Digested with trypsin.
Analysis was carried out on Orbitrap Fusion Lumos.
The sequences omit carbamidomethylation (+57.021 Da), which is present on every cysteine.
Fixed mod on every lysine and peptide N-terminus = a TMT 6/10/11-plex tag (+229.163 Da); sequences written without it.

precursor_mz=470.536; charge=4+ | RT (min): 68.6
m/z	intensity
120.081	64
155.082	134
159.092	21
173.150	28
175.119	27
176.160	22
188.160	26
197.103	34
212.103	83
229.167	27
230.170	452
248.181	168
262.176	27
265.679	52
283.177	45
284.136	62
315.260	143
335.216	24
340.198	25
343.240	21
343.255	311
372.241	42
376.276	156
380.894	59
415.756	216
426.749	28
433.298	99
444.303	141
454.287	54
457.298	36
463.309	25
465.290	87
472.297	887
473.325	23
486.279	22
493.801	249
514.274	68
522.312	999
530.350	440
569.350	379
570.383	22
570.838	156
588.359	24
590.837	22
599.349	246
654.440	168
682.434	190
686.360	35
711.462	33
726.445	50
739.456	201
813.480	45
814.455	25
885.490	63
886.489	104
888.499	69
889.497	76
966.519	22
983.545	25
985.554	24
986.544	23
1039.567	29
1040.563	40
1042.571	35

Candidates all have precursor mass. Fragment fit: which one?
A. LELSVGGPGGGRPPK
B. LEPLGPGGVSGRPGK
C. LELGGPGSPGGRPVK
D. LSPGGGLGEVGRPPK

Candidate B, LEPLGPGGVSGRPGK. Match counts for b and y ions: 5 for A, 17 for B, 3 for C and 4 for D.

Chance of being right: 99%
Labelled peaks: 376.276 y(1) | 433.298 y(2) | 530.350 y(3) | 265.679 y(3)^2+ | 372.241 y(5)^2+ | 415.756 y(6)^2+ | 465.290 y(7)^2+ | 493.801 y(8)^2+ | 522.312 y(9)^2+ | 570.838 y(10)^2+ | 380.894 y(10)^3+ | 599.349 y(11)^2+ | 343.255 b(1) | 472.297 b(2) | 569.350 b(3) | 682.434 b(4) | 739.456 b(5) | 335.216 y(4)-NH3^2+ | 726.445 y(5)-NH3 | 813.480 y(6)-NH3 | 590.837 y(11)-NH3^2+ | 454.287 b(2)-H2O | 315.260 a(1) | 444.303 a(2) | 654.440 a(4) | 711.462 a(5) | 155.082 internal-GP | 212.103 internal-GPG | 230.170 cleaved tag